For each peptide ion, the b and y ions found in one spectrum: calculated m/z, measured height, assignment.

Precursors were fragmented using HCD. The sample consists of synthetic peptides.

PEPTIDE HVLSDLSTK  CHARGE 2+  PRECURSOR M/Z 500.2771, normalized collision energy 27
<pre>
Masse 147.113, Int. 120 = y1;
Masse 237.135, Int. 779 = b2;
Masse 248.160, Int. 130 = y2;
Masse 335.193, Int. 110 = y3;
Masse 350.219, Int. 70 = b3;
Masse 437.251, Int. 10 = b4;
Masse 448.277, Int. 210 = y4;
Masse 552.278, Int. 190 = b5;
Masse 563.304, Int. 30 = y5;
Masse 650.336, Int. 130 = y6;
Masse 665.362, Int. 80 = b6;
Masse 752.394, Int. 70 = b7;
Masse 763.420, Int. 999 = y7;
Masse 853.441, Int. 30 = b8;
Masse 862.488, Int. 290 = y8
</pre>

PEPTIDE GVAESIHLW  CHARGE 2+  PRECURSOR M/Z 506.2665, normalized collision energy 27
<pre>
Masse 157.097, Int. 539 = b2;
Masse 205.097, Int. 50 = y1;
Masse 228.134, Int. 180 = b3;
Masse 318.181, Int. 50 = y2;
Masse 357.177, Int. 40 = b4;
Masse 428.222, Int. 110 = y7(2+);
Masse 444.209, Int. 10 = b5;
Masse 455.240, Int. 190 = y3;
Masse 477.756, Int. 20 = y8(2+);
Masse 568.324, Int. 70 = y4;
Masse 655.356, Int. 450 = y5;
Masse 694.352, Int. 20 = b7;
Masse 784.399, Int. 310 = y6;
Masse 807.436, Int. 30 = b8;
Masse 855.436, Int. 999 = y7
</pre>

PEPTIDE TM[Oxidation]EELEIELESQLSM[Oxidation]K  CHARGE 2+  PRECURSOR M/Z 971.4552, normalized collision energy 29
<pre>
Masse 249.090, Int. 679 = b2;
Masse 378.133, Int. 260 = b3;
Masse 381.180, Int. 240 = y3;
Masse 507.176, Int. 799 = b4;
Masse 620.260, Int. 190 = b5;
Masse 709.355, Int. 250 = y6;
Masse 749.302, Int. 509 = b6;
Masse 838.398, Int. 470 = y7;
Masse 862.386, Int. 180 = b7;
Masse 951.482, Int. 310 = y8;
Masse 1080.524, Int. 999 = y9;
Masse 1193.608, Int. 290 = y10;
Masse 1322.651, Int. 300 = y11;
Masse 1435.735, Int. 270 = y12
</pre>

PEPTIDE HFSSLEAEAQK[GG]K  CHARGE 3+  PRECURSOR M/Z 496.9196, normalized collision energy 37
<pre>
Masse 147.113, Int. 310 = y1;
Masse 285.135, Int. 999 = b2;
Masse 372.167, Int. 230 = b3;
Masse 389.251, Int. 759 = y2;
Masse 459.199, Int. 729 = b4;
Masse 517.309, Int. 120 = y3;
Masse 572.283, Int. 759 = b5;
Masse 588.346, Int. 490 = y4;
Masse 701.325, Int. 949 = b6;
Masse 717.389, Int. 230 = y5;
Masse 772.362, Int. 270 = b7;
Masse 788.426, Int. 210 = y6;
Masse 901.405, Int. 70 = b8
</pre>

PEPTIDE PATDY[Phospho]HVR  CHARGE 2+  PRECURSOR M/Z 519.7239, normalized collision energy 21
<pre>
Masse 169.097, Int. 440 = b2;
Masse 175.119, Int. 360 = y1;
Masse 270.145, Int. 130 = b3;
Masse 385.172, Int. 400 = b4;
Masse 411.246, Int. 60 = y3;
Masse 435.679, Int. 809 = y6(2+);
Masse 471.197, Int. 430 = y7(2+);
Masse 654.276, Int. 430 = y4;
Masse 765.260, Int. 50 = b6;
Masse 769.303, Int. 230 = y5;
Masse 864.329, Int. 160 = b7;
Masse 870.351, Int. 999 = y6;
Masse 941.388, Int. 220 = y7
</pre>

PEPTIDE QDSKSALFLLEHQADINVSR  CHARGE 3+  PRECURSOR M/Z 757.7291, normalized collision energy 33
<pre>
Masse 175.119, Int. 321 = y1;
Masse 244.093, Int. 250 = b2;
Masse 331.125, Int. 71 = b3;
Masse 475.262, Int. 71 = y4;
Masse 520.268, Int. 535 = y9(2+);
Masse 584.789, Int. 36 = y10(2+);
Masse 588.346, Int. 500 = y5;
Masse 641.331, Int. 178 = y11(2+);
Masse 685.359, Int. 214 = b12(2+);
Masse 697.873, Int. 71 = y12(2+);
Masse 703.373, Int. 285 = y6;
Masse 730.373, Int. 71 = b7;
Masse 749.388, Int. 71 = b13(2+);
Masse 771.407, Int. 285 = y13(2+);
Masse 774.410, Int. 999 = y7;
Masse 827.949, Int. 178 = y14(2+);
Masse 863.468, Int. 250 = y15(2+);
Masse 902.469, Int. 749 = y8;
Masse 906.984, Int. 357 = y16(2+);
Masse 1039.528, Int. 642 = y9;
Masse 1168.571, Int. 357 = y10;
Masse 1281.655, Int. 178 = y11
</pre>

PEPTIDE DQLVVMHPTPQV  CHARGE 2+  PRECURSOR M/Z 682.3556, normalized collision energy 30
<pre>
Masse 118.086, Int. 20 = y1;
Masse 244.093, Int. 999 = b2;
Masse 246.145, Int. 30 = y2;
Masse 343.198, Int. 340 = y3;
Masse 357.177, Int. 500 = b3;
Masse 444.245, Int. 20 = y4;
Masse 456.245, Int. 130 = b4;
Masse 541.298, Int. 170 = y5;
Masse 555.314, Int. 40 = b5;
Masse 678.357, Int. 60 = y6;
Masse 686.354, Int. 20 = b6;
Masse 809.397, Int. 80 = y7;
Masse 823.413, Int. 40 = b7;
Masse 908.466, Int. 280 = y8;
Masse 1007.534, Int. 240 = y9;
Masse 1021.514, Int. 70 = b9;
Masse 1120.618, Int. 150 = y10;
Masse 1246.625, Int. 10 = b11
</pre>

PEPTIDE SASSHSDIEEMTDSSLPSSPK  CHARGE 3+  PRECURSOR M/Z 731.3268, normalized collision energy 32
<pre>
Masse 147.113, Int. 50 = y1;
Masse 159.076, Int. 60 = b2;
Masse 244.166, Int. 280 = y2;
Masse 331.198, Int. 90 = y3;
Masse 457.696, Int. 70 = b9(2+);
Masse 470.199, Int. 80 = b5;
Masse 515.282, Int. 999 = y5;
Masse 522.217, Int. 170 = b10(2+);
Masse 557.231, Int. 40 = b6;
Masse 628.366, Int. 160 = y6;
Masse 638.262, Int. 80 = b12(2+);
Masse 672.258, Int. 250 = b7;
Masse 715.398, Int. 240 = y7;
Masse 785.342, Int. 310 = b8;
Masse 802.430, Int. 350 = y8;
Masse 914.385, Int. 440 = b9;
Masse 917.457, Int. 430 = y9;
Masse 1018.505, Int. 390 = y10;
Masse 1043.428, Int. 719 = b10;
Masse 1149.546, Int. 90 = y11;
Masse 1174.468, Int. 100 = b11;
Masse 1278.588, Int. 50 = y12
</pre>

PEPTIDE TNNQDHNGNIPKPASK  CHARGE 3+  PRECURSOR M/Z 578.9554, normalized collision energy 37
<pre>
Masse 147.113, Int. 70 = y1;
Masse 216.098, Int. 180 = b2;
Masse 234.145, Int. 180 = y2;
Masse 305.182, Int. 80 = y3;
Masse 314.195, Int. 120 = y6(2+);
Masse 330.141, Int. 20 = b3;
Masse 402.235, Int. 999 = y4;
Masse 530.330, Int. 70 = y5;
Masse 581.820, Int. 60 = y11(2+);
Masse 627.382, Int. 599 = y6;
Masse 639.333, Int. 20 = y12(2+);
Masse 740.466, Int. 50 = y7;
Masse 760.384, Int. 60 = y14(2+);
Masse 911.531, Int. 30 = y9;
Masse 995.393, Int. 200 = b9;
Masse 1025.574, Int. 50 = y10;
Masse 1108.477, Int. 20 = b10
</pre>

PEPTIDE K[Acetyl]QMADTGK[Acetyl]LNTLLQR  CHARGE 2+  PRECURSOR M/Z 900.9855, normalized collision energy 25
<pre>
Masse 175.119, Int. 200 = y1;
Masse 299.171, Int. 969 = b2;
Masse 303.178, Int. 440 = y2;
Masse 416.262, Int. 549 = y3;
Masse 430.212, Int. 519 = b3;
Masse 501.249, Int. 280 = b4;
Masse 529.346, Int. 250 = y4;
Masse 616.276, Int. 290 = b5;
Masse 630.393, Int. 310 = y5;
Masse 717.324, Int. 140 = b6;
Masse 744.436, Int. 519 = y6;
Masse 751.903, Int. 140 = y13(2+);
Masse 774.345, Int. 80 = b7;
Masse 815.933, Int. 120 = y14(2+);
Masse 857.520, Int. 579 = y7;
Masse 944.451, Int. 190 = b8;
Masse 1027.626, Int. 200 = y8;
Masse 1057.535, Int. 170 = b9;
Masse 1084.647, Int. 589 = y9;
Masse 1171.578, Int. 40 = b10;
Masse 1185.695, Int. 549 = y10;
Masse 1272.625, Int. 40 = b11;
Masse 1300.722, Int. 729 = y11;
Masse 1371.759, Int. 659 = y12;
Masse 1385.709, Int. 80 = b12;
Masse 1498.793, Int. 130 = b13;
Masse 1502.800, Int. 999 = y13
</pre>

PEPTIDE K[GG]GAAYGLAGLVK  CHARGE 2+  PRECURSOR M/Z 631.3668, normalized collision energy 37
<pre>
Masse 147.113, Int. 869 = y1;
Masse 246.181, Int. 839 = y2;
Masse 300.167, Int. 340 = b2;
Masse 359.265, Int. 190 = y3;
Masse 371.204, Int. 789 = b3;
Masse 388.208, Int. 80 = b7(2+);
Masse 416.287, Int. 899 = y4;
Masse 423.727, Int. 60 = b8(2+);
Masse 442.241, Int. 390 = b4;
Masse 452.238, Int. 40 = b9(2+);
Masse 487.324, Int. 739 = y5;
Masse 600.408, Int. 210 = y6;
Masse 605.304, Int. 240 = b5;
Masse 657.429, Int. 999 = y7;
Masse 662.326, Int. 290 = b6;
Masse 775.410, Int. 320 = b7;
Masse 820.493, Int. 919 = y8;
Masse 846.447, Int. 170 = b8;
Masse 891.530, Int. 779 = y9;
Masse 903.468, Int. 549 = b9;
Masse 962.567, Int. 669 = y10;
Masse 1016.552, Int. 150 = b10;
Masse 1019.588, Int. 989 = y11;
Masse 1115.621, Int. 20 = b11
</pre>

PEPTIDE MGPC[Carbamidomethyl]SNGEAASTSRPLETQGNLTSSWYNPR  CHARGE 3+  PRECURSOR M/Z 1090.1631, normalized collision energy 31
<pre>
Masse 175.119, Int. 82 = y1;
Masse 189.069, Int. 59 = b2;
Masse 272.172, Int. 353 = y2;
Masse 286.122, Int. 165 = b3;
Masse 386.215, Int. 153 = y3;
Masse 446.153, Int. 129 = b4;
Masse 549.278, Int. 94 = y4;
Masse 647.228, Int. 47 = b6;
Masse 735.357, Int. 82 = y5;
Masse 822.389, Int. 106 = y6;
Masse 909.421, Int. 353 = y7;
Masse 1010.006, Int. 82 = y17(2+);
Masse 1010.469, Int. 505 = y8;
Masse 1053.522, Int. 247 = y18(2+);
Masse 1104.046, Int. 235 = y19(2+);
Masse 1123.553, Int. 118 = y9;
Masse 1147.562, Int. 635 = y20(2+);
Masse 1183.080, Int. 681 = y21(2+);
Masse 1218.599, Int. 881 = y22(2+);
Masse 1237.596, Int. 71 = y10;
Masse 1283.120, Int. 329 = y23(2+);
Masse 1294.617, Int. 223 = y11;
Masse 1311.631, Int. 999 = y24(2+);
Masse 1368.652, Int. 564 = y25(2+);
Masse 1406.579, Int. 35 = b14;
Masse 1412.168, Int. 964 = y26(2+);
Masse 1422.676, Int. 59 = y12;
Masse 1492.184, Int. 341 = y27(2+);
Masse 1523.724, Int. 129 = y13;
Masse 1569.221, Int. 59 = y29(2+);
Masse 1862.903, Int. 59 = y16
</pre>